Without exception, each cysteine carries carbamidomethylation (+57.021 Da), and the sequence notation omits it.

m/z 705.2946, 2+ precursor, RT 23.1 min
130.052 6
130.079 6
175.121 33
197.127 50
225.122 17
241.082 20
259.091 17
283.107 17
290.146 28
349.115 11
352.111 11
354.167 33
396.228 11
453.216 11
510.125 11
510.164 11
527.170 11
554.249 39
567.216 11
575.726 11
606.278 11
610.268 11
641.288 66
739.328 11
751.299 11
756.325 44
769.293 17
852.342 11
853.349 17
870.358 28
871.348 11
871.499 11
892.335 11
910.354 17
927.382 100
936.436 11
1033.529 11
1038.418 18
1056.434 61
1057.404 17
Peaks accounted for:
ion	m/z
y1	175.121
y2	290.146
y3	453.216
y4	554.249
y5	641.288
y6	756.325
y7	870.358
y8	927.382
y9	1056.434
b2	225.122
b3	354.167
b7	769.293
y7-H2O	852.342
y7-NH3	853.349
y8-NH3	910.354
y9-H2O	1038.418
b7-H2O	751.299
a2	197.127
internal EE-H2O	241.082
internal EE	259.091
Sequence: (-17.03)-QLEEGNDSTYDR
Certainty: confident
Modifications: cyclisation to pyroglutamate on the N-terminus
Monoisotopic mass: 1408.5743 Da
Precursor mass error: +0.3 ppm
Share of listed intensity explained: 74%
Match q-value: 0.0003
Precursor neutral mass: 1408.575 Da

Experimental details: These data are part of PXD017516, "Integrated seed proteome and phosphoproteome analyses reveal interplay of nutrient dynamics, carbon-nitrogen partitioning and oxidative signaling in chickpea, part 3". Taxon: Cicer arietinum. The peptides come from proteins digested with trypsin. The measurements were made on TripleTOF 6600.